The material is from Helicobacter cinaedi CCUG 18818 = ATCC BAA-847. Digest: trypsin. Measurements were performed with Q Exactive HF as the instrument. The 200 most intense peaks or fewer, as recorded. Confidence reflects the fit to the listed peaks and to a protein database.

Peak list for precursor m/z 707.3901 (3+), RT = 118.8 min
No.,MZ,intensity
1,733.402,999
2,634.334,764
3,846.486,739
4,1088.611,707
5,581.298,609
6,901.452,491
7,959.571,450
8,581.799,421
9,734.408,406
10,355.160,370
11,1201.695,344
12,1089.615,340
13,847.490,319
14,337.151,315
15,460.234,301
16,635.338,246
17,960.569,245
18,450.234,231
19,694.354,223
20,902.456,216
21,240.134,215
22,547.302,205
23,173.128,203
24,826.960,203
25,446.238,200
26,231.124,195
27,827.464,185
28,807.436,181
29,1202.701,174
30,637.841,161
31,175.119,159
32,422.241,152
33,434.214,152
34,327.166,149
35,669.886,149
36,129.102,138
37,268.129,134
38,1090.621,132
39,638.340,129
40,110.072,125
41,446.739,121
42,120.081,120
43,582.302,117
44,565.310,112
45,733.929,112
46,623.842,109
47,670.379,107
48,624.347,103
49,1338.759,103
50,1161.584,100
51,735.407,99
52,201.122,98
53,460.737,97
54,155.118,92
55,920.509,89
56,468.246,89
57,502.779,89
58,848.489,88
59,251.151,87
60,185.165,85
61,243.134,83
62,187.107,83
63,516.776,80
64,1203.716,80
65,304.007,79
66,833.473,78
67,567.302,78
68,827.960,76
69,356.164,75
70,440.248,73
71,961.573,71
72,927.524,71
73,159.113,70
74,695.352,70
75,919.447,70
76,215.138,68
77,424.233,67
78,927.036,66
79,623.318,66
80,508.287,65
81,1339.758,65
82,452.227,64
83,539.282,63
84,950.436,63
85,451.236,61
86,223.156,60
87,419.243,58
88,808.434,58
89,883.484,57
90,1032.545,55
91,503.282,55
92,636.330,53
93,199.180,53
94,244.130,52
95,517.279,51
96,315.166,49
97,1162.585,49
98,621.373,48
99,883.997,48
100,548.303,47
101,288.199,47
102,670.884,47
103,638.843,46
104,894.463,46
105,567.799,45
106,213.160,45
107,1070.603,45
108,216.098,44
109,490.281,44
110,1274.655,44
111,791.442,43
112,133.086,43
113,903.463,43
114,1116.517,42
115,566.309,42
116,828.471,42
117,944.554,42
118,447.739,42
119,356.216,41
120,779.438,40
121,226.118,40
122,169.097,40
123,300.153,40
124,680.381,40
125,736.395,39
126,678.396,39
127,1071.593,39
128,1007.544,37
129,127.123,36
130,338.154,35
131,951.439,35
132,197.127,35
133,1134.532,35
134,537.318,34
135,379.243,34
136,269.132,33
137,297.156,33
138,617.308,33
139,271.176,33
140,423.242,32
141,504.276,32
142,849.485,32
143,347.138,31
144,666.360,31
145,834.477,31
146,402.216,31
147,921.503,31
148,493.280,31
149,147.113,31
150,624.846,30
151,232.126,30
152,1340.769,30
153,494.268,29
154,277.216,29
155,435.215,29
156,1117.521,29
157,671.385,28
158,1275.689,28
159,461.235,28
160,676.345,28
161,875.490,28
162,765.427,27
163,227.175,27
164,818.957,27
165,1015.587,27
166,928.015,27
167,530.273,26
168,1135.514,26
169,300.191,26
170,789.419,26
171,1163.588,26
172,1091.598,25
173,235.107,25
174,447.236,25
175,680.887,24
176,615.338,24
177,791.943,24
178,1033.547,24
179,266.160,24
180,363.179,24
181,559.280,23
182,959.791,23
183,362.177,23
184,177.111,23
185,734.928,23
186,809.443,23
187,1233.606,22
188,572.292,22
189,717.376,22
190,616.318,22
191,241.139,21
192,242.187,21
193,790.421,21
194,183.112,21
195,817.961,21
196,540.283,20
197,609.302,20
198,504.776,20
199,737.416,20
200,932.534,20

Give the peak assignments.
| m/z | ion |
|---|---|
| 175.119 | y1 +R |
| 419.243 | y3 +ML |
| 547.302 | y4 +Q |
| 634.334 | y5 +S |
| 733.402 | y6 +V |
| 846.486 | y7 +I |
| 959.571 | y8 +I |
| 1088.611 | y9 +E |
| 1201.695 | y10 +I |
| 1338.759 | y11 +H |
| 669.886 | y11++ |
| 733.929 | y12++ +K |
| 791.442 | y13++ +D |
| 826.960 | y14++ +A |
| 670.379 | y18+++ |
| 268.129 | b3 +(pyro)-QGV |
| 355.160 | b4 +S |
| 468.246 | b5 +I |
| 539.282 | b6 +A |
| 460.234 | b9++ +DKH |
| 1032.545 | b10 +I |
| 516.776 | b10++ |
| 1161.584 | b11 +E |
| 581.298 | b11++ |
| 637.841 | b12++ +I |
| 271.176 | y2-NH3 |
| 402.216 | y3-NH3 |
| 530.273 | y4-NH3 |
| 616.318 | y5-H2O |
| 617.308 | y5-NH3 |
| 1070.603 | y9-H2O |
| 1071.593 | y9-NH3 |
| 817.961 | y14-H2O++ |
| 337.151 | b4-H2O |
| 450.234 | b5-H2O |
| 901.452 | b9-H2O |
| 572.292 | b11-H2O++ |
| 240.134 | a3 |
| 327.166 | a4 |
| 440.248 | a5 |
| 159.113 | internal-VS-CO |
| 169.097 | internal-VS-H2O |
| 173.128 | internal-SI-CO |
| 183.112 | internal-SI-H2O |
| 185.165 | internal-IV-CO |
| 187.107 | internal-VS |
| 199.180 | internal-II-CO |
| 201.122 | internal-SI |
| 213.160 | internal-IV |
| 215.138 | internal-IE-CO |
| 216.098 | internal-SQ |
| 223.156 | internal-HI-CO |
| 227.175 | internal-II |
| 243.134 | internal-IE |
| 244.130 | internal-DK |
| 251.151 | internal-HI |
| 266.160 | internal-KH |
| 300.153 | internal-IAD |
| 300.191 | internal-VSI |
| 315.166 | internal-ADK |
| 347.138 | internal-SQM |
| 356.216 | internal-IEI |
| 379.243 | internal-KHI |
| 452.227 | internal-ADKH |
| 493.280 | internal-HIEI |
| 494.268 | internal-DKHI |
| 508.287 | internal-KHIE |
| 110.072 | H immonium |
| 241.139 | a3 isotope |
| 269.132 | b3 isotope |
| 338.154 | b4-H2O isotope |
| 356.164 | b4 isotope |
| 451.236 | b5-H2O isotope |
| 460.737 | b9++ isotope |
| 461.235 | b9++ 2nd isotope |
| 517.279 | b10++ isotope |
| 540.283 | b6 isotope |
| 548.303 | y4 isotope |
| 581.799 | b11++ isotope |
| 582.302 | b11++ 2nd isotope |
| 635.338 | y5 isotope |
| 638.340 | b12++ isotope |
| 638.843 | b12++ 2nd isotope |
| 734.408 | y6 isotope |
| 735.407 | y6 2nd isotope |
| 791.943 | y13++ isotope |
| 827.464 | y14++ isotope |
| 827.960 | y14++ 2nd isotope |
| 847.490 | y7 isotope |
| 848.489 | y7 2nd isotope |
| 849.485 | y7 3rd isotope |
| 902.456 | b9-H2O isotope |
| 903.463 | b9-H2O 2nd isotope |
| 960.569 | y8 isotope |
| 961.573 | y8 2nd isotope |
| 1033.547 | b10 isotope |
| 1089.615 | y9 isotope |
| 1090.621 | y9 2nd isotope |
| 1162.585 | b11 isotope |
| 1163.588 | b11 2nd isotope |
| 1202.701 | y10 isotope |
| 1339.758 | y11 isotope |
| 1340.769 | y11 2nd isotope |

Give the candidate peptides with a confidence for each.
(pyro)-QGVSIADKHIEIIVSQMLR, confident